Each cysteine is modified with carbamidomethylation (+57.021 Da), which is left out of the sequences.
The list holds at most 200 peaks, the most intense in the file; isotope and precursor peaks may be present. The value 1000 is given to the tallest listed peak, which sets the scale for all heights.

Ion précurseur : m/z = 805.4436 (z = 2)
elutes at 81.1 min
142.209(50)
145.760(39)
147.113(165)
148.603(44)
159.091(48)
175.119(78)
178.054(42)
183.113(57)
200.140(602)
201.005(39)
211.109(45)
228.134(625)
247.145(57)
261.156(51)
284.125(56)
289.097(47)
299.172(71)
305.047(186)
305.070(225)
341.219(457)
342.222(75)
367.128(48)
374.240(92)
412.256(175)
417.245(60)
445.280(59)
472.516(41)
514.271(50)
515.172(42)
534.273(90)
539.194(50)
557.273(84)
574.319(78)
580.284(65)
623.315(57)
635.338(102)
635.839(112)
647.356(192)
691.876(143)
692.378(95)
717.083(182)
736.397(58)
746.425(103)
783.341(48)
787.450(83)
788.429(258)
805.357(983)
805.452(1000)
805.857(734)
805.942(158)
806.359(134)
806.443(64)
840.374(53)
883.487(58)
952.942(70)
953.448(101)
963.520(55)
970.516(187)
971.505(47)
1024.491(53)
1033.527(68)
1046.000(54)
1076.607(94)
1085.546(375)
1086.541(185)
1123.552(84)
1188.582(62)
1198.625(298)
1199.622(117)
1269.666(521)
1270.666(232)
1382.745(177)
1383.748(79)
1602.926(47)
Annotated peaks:
- 147.113: y(1)
- 200.140: a(2)
- 211.109: b(2)-NH3
- 228.134: b(2)
- 289.097: int. CGA
- 341.219: b(3)
- 342.222: b(3) M+1
- 374.240: y(4)
- 412.256: b(4)
- 534.273: y(5)
- 635.338: y(12)++
- 635.839: y(12)++ M+1
- 647.356: y(6)
- 691.876: y(13)++
- 692.378: y(13)++ M+1
- 746.425: y(7)
- 883.487: y(8)
- 963.520: b(9)
- 970.516: y(9)
- 1076.607: b(10)
- 1085.546: y(10)
- 1086.541: y(10) M+1
- 1198.625: y(11)
- 1199.622: y(11) M+1
- 1269.666: y(12)
- 1270.666: y(12) M+1
- 1382.745: y(13)
- 1383.748: y(13) M+1
Candidate peptides:
  NLIAIDSHVLCGAVK (99%)
PTMs: only the fixed ones; Formula: C70H120N20O21S; Theoretical neutral mass: 1608.8658 Da; Intensity explained: 48%; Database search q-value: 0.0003; Protein match: Complement C3 (C3, P01027); Protein's organism: Mus musculus; Neutral mass: 1608.873 Da

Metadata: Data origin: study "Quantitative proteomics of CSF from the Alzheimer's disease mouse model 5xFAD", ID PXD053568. Origin (species): Mus musculus. Conditions of this sample: material: cerebrospinal fluid. Cleaved with trypsin. Mass spectrometer Q Exactive HF, fragmentation HCD.